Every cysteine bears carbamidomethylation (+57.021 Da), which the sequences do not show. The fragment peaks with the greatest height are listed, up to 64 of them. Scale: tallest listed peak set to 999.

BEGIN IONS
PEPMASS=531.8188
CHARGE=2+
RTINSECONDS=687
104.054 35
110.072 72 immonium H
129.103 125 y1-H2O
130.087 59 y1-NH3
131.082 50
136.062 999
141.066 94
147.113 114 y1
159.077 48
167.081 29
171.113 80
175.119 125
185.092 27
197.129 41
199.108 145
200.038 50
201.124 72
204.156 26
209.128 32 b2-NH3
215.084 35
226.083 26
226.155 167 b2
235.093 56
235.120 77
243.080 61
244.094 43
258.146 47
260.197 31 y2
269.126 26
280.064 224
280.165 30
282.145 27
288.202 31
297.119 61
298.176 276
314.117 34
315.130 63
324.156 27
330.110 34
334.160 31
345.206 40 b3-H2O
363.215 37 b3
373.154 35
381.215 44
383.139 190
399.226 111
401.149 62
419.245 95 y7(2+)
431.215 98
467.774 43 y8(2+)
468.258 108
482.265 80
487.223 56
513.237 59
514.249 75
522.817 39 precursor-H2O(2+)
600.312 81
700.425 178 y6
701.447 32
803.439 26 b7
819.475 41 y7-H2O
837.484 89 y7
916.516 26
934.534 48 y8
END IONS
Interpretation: KPHPIETLK
Estimated confidence: 99%
Calculated monoisotopic mass: 1061.6233 Da
Error: -0.3 ppm
Share of listed intensity explained: 23%
Cleavages seen: 5 of 8
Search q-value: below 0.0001
Precursor neutral mass: 1061.623 Da
Order taken from the database: P4-T7

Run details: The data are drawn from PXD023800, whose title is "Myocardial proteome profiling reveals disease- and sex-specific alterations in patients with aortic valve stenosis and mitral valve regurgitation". The sample analysed here came from Homo sapiens. The sample: run type: pooled QC; method: Q Exactive HF-X, label-free data-dependent acquisition, unfractionated. The digestion used trypsin. Fragmentation by HCD.